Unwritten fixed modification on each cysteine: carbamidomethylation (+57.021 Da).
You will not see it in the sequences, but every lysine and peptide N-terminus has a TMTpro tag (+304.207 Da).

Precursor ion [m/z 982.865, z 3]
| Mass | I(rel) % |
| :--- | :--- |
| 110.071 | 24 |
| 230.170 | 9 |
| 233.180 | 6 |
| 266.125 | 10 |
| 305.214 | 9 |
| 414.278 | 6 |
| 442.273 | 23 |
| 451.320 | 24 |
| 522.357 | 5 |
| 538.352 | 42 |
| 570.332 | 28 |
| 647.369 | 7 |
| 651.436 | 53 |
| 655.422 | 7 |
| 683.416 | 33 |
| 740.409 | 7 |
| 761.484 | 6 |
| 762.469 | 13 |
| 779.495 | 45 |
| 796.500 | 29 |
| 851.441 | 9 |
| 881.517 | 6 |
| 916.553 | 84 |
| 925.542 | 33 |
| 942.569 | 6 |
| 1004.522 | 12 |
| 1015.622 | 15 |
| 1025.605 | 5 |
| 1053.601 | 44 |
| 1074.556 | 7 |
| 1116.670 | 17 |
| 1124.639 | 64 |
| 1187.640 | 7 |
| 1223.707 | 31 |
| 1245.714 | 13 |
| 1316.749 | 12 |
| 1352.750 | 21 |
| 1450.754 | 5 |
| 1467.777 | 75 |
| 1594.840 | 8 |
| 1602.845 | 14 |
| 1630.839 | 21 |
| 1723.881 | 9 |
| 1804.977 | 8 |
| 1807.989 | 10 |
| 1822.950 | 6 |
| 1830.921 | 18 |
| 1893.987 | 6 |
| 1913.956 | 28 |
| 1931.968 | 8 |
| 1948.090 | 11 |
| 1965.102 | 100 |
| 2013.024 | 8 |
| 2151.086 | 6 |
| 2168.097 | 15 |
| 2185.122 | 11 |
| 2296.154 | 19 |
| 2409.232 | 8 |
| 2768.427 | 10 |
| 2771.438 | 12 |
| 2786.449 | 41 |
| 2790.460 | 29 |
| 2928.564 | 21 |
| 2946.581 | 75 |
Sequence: HQILEQAVEDYAETVHQLSK
Assignment confidence: 99%
Explained intensity: 77% | Backbone bonds with an ion: 19 of 19 | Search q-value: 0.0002 | From protein: Spectrin beta chain (Sptbn1, A6JQC5) | Residues: 1634-1653 | Taxon: Rattus norvegicus
Ion assignments: y_1 (451.32) | y_2 (538.35) | y_3 (651.44) | y_4 (779.50) | y_5 (916.55) | y_6 (1015.62) | y_7 (1116.67) | y_8 (1245.71) | y_9 (1316.75) | y_10 2+ (740.41) | y_11 (1594.84) | y_12 (1723.88) | y_13 (1822.95) | y_14 (1893.99) | y_16 (2151.09) | b_1 (442.27) | b_2 (570.33) | b_3 (683.42) | b_4 (796.50) | b_5 (925.54) | b_6 (1053.60) | b_7 (1124.64) | b_8 (1223.71) | b_9 (1352.75) | b_10 (1467.78) | b_11 (1630.84) | b_12 2+ (851.44) | b_13 (1830.92) | b_14 (1931.97) | b_16 (2168.10) | b_17 (2296.15) | b_18 (2409.23) | y_4-H2O (761.48) | y_4-NH3 (762.47) | b_10-NH3 (1450.75) | b_14-H2O (1913.96) | b_15-H2O (2013.02) | a_1 (414.28) | a_3 (655.42) | a_6 (1025.61) | a_11 (1602.85) | p (2946.58) | int. HQ (266.13) | immonium H (110.07) | tag ion (305.21)

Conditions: Taxonomy: Rattus norvegicus. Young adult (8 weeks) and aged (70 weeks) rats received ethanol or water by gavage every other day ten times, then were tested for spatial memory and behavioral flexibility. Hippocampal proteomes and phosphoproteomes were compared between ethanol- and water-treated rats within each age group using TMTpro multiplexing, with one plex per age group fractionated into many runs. Digestion protease: trypsin. The experiment used Q Exactive HF as its mass spectrometer.